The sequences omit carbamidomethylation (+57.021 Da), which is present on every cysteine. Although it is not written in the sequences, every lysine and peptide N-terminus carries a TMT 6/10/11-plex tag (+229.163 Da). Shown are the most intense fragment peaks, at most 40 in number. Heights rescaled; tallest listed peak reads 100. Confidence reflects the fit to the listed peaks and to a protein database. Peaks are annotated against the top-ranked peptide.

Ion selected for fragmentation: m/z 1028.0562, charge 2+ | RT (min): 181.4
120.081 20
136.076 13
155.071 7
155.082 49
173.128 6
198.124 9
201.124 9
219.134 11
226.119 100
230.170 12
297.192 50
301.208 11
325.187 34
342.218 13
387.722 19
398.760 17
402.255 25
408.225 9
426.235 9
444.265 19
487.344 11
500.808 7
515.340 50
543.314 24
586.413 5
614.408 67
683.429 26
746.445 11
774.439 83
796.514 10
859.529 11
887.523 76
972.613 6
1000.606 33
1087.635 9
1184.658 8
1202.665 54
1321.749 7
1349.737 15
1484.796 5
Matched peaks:
| m/z | ion |
|---|---|
| 120.081 | imm. F |
| 136.076 | imm. Y |
| 155.082 | PG internal |
| 201.124 | y2-18 |
| 219.134 | y2 |
| 226.119 | PGA internal |
| 230.170 | intact tag |
| 301.208 | b1 |
| 325.187 | PGAV internal |
| 402.255 | b2 |
| 426.235 | PGAVT internal |
| 487.344 | a3 |
| 515.340 | b3 |
| 543.314 | y6 |
| 586.413 | a4 |
| 614.408 | b4 |
| 746.445 | a5 |
| 774.439 | b5 |
| 859.529 | a6 |
| 887.523 | b6 |
| 972.613 | a7 |
| 1000.606 | b7 |
| 1087.635 | b8 |
| 1184.658 | b9-18 |
| 1202.665 | b9 |
| 1349.737 | b10 |
ID: ATLVCLISDFYPGAVTV
Conf.: very high
Runners-up: none found
Modifications: only the fixed ones | Formula: C92[13C]4H152N19[15N]O27S | Theoretical neutral mass: 2054.0961 Da | Error: +0.8 ppm | Cleavages seen: 12 of 16 | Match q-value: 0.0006 | Residues the ladder does not order: P12-V15, T16-V17

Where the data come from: Organism: Homo sapiens. The digest was prepared with trypsin. Instrument: Q Exactive, HCD.